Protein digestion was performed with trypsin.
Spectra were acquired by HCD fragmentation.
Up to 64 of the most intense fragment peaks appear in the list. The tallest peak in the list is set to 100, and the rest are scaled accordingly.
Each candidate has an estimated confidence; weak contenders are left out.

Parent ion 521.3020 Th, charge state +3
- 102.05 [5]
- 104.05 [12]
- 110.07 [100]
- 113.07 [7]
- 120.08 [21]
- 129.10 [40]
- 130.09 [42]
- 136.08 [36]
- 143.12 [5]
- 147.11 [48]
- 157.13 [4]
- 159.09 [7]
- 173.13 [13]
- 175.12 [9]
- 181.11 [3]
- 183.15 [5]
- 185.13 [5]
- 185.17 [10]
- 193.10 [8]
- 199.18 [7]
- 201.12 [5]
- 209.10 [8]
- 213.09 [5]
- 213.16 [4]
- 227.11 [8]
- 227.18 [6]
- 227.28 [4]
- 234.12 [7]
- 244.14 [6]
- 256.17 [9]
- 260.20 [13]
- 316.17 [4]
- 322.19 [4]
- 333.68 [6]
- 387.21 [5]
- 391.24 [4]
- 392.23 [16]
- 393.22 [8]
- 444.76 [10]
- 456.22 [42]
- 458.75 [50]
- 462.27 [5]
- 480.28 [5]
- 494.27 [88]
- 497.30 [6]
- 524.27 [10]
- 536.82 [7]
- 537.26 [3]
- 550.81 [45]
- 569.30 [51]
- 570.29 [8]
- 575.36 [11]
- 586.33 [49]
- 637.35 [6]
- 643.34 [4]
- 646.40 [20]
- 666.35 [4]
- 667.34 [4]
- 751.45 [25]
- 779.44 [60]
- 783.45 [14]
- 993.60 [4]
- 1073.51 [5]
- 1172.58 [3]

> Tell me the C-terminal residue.
Residue: lysine (K).

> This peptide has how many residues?
A total of 14 residues.

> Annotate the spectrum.
110.07 immonium H, 494.27 b9++, 779.44 b7, 569.30 b5, 458.75 b8++, 586.33 b11++, 147.11 y1, 550.81 b10++, 456.22 b4, 130.09 y1-NH3, 129.10 y1-H2O, 751.45 a7, 646.40 y6, 392.23 y7++, 783.45 y7, 260.20 y2, 104.05 immonium M, 575.36 y5, 256.17 internal ALA, 393.22 internal HALA, 227.11 b2-NH3, 209.10 internal HA, 333.68 b6++, 244.14 b2, 497.30 y9++, 462.27 y4, 213.09 internal PD, 185.13 internal AL, 387.21 internal ALAM, 157.13 internal AL-CO, 391.24 y3, 322.19 internal LHA, 643.34 b12-NH3++, 316.17 internal LAM, 666.35 b6, 993.60 y9, 181.11 internal HA-CO

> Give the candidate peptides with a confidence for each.
* SRPDIPLHALAMLK 99%

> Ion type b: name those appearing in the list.
b2, b4, b5, b6, b7, b8, b9, b10 and b11.

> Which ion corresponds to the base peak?
m/z 110.07 = immonium H; the immonium ion of histidine.

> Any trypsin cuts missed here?
Missed cleavages: none.

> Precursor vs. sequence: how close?
The mass error is +2.0 ppm, as the calculated m/z is 521.3009.